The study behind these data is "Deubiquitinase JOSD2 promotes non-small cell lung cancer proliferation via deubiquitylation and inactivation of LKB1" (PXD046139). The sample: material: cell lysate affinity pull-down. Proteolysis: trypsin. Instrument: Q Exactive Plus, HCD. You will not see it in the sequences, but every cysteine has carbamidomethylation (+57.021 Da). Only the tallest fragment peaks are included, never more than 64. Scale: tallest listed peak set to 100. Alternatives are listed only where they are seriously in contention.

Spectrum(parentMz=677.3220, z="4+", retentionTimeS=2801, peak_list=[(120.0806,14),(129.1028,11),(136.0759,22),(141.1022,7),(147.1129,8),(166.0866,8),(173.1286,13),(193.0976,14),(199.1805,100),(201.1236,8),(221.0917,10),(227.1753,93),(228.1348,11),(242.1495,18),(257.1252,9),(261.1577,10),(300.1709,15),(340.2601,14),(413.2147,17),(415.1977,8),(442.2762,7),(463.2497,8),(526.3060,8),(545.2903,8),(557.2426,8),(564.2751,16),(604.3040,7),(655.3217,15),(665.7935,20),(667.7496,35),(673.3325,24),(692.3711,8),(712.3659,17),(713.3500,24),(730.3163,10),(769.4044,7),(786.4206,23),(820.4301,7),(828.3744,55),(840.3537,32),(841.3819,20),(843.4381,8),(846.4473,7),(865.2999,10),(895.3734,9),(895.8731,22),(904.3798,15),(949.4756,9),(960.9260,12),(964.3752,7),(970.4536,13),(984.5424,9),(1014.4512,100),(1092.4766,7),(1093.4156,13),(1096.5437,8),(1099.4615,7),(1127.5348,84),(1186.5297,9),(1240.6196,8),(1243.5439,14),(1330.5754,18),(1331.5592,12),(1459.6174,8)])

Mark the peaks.
147.1129 = y1 | 413.2147 = y3 | 526.3060 = y4 | 712.3659 = y6 | 970.4536 = y8 | 1186.5297 = y10 | 1243.5439 = y11 | 1330.5754 = y12 | 665.7935 = y12++ | 1459.6174 = y13 | 730.3163 = y13++ | 840.3537 = y15++ | 904.3798 = y16++ | 960.9260 = y17++ | 228.1348 = b2 | 673.3325 = b7 | 786.4206 = b8 | 129.1028 = y1-H2O | 895.3734 = y16-H2O++ | 895.8731 = y16-NH3++ | 655.3217 = b7-H2O | 769.4044 = b8-NH3 | 340.2601 = LIL internal | 136.0759 = Y immonium

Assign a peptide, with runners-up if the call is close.
VQSGMGLILQGYESGSEEEGEIHEK (confidence 99%)

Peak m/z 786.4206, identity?
The ion b8 accounts for m/z 786.4206: the first 8 residues (VQSGMGLI), charge 1+.